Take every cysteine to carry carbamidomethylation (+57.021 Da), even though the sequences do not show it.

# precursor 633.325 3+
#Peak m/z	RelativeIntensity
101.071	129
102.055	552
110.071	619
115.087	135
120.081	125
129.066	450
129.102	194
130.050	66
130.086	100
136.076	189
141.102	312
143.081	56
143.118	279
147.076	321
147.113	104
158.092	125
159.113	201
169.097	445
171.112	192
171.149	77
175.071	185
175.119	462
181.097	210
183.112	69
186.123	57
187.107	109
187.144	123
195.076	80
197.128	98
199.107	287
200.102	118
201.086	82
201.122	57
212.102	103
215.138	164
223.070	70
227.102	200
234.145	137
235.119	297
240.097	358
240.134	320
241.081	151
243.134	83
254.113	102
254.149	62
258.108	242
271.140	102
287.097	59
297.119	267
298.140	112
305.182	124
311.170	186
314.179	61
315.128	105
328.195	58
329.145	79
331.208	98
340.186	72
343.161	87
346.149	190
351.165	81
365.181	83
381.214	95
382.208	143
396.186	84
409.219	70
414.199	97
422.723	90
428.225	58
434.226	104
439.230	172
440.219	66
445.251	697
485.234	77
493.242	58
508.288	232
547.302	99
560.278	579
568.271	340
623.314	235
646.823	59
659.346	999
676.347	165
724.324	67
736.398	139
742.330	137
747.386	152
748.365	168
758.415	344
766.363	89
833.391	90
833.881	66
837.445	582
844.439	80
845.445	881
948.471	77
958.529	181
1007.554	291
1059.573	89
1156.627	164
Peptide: SSPAAAQEPTLSVVDNGVR
Probability correct: 99%
PTMs: none; Molecular formula: C79H132N24O30; Matched intensity: 42%; Order not fixed by the main ion series: P3-A4, Q7-E8, G17-V18
Peak assignments: 659.346: y6 | 845.445: y8 | 445.251: y4 | 560.278: y5 | 102.055: immonium E | 175.119: y1 | 758.415: y7 | 568.271: int. PAAAQE | 147.076: a2 | 240.134: int. PAA | 311.170: int. PAAA | 175.071: b2 | 958.529: y9 | 439.230: int. PAAAQ | 1156.627: y11 | 742.330: b8 | 101.071: immonium Q | 158.092: y1-NH3 | 271.140: int. AAQ | 254.113: b3-H2O | 331.208: y3 | 414.199: b5 | 1059.573: y10 | 343.161: b4 | 396.186: b5-H2O | 329.145: int. AQE | 485.234: b6 | 724.324: b8-H2O | 314.179: y3-NH3 | 287.097: int. DNG | 428.225: y4-NH3
Probably mixed in: HPEIVAYRDLDEEDPAEIEASK (4+), giving 147.113: y1 | 234.145: y2 | 235.119: b2 | 305.182: y3 | 434.226: y4 | 676.347: y6 | 747.386: y7 | 844.439: y8

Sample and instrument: Sample origin: Bordetella bronchiseptica. Experimental condition: material: cells; medium: Stainer-Scholte medium. Cleaved with trypsin. Analysis was carried out on Q Exactive.